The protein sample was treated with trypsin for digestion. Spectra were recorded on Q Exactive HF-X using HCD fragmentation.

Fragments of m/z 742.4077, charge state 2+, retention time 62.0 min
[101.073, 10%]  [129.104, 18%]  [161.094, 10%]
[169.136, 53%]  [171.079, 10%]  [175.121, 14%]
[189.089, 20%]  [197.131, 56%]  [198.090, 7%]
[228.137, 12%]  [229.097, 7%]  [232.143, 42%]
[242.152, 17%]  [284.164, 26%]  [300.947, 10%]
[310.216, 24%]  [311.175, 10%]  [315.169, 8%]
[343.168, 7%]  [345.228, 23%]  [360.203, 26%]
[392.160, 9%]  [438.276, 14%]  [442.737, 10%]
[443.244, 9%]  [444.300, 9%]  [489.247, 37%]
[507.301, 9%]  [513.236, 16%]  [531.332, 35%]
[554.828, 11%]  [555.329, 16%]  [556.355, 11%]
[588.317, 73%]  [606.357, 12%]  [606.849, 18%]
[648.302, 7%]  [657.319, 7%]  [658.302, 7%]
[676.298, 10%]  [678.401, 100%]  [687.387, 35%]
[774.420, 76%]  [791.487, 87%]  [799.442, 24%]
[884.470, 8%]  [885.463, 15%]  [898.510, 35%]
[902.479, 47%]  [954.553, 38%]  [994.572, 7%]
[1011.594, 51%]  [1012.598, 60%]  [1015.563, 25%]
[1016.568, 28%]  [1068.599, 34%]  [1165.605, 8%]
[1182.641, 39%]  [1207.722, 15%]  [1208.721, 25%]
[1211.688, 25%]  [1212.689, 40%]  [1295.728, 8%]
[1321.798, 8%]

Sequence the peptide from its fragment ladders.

Neutral precursor mass: 1482.801 Da, from m/z 742.4077 at charge 2+.

y ions in order from the C-terminus, measured from water plus a proton (19.018):
y1 175.121: +156.103 = R
y2 232.143: +57.022 = G
y3 345.228: +113.085 = L/I
y4 444.300: +99.072 = V
y5 531.332: +87.032 = S
y6 678.401: +147.069 = F
y7 791.487: +113.086 = L/I
y8 954.553: +163.066 = Y
y9 1068.599: +114.046 = N
y10 1182.641: +114.042 = N
y11 1295.728: +113.087 = L/I
Last y -> MH+ (whole peptide): 188.08 = possibly G + M, or S + T (order not shown)

The steps fix [188.08 Da]LNNYLFSVLGR, where a mass stands for residues that they leave open. L is written for L/I.

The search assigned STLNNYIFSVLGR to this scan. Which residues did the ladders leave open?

The gap of 188.08 is ST, calculated 188.080.
Its calculated mass is 1482.783 Da, and the precursor gives 1482.801.

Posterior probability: 0.99
Labelled peaks: y(6) = 678.401, y(7) = 791.487, y(2) = 232.143, y(10) = 1182.641, y(8) = 954.553, y(5) = 531.332, y(9) = 1068.599, b(3)-H2O = 284.164, y(3) = 345.228, b(2) = 189.089, b(5)-NH3 = 513.236, y(1) = 175.121, b(2)-H2O = 171.079, a(2) = 161.094, b(6)-NH3 = 676.298, int. NNY = 392.160, y(4) = 444.300, y(10)-NH3 = 1165.605, y(11) = 1295.728
Another precursor seems to contribute: KISNIQDVLPVLQSVVEQGR/3 at m/z 741.43, with y(3) = 360.203, y(4) = 489.247, b(5) = 556.355, y(5) = 588.317, y(6) = 687.387, y(7) = 774.420, b(7) = 799.442, b(8) = 898.510, y(8) = 902.479, b(9) = 1011.594, y(9) = 1015.563, b(11) = 1207.722, y(11) = 1211.688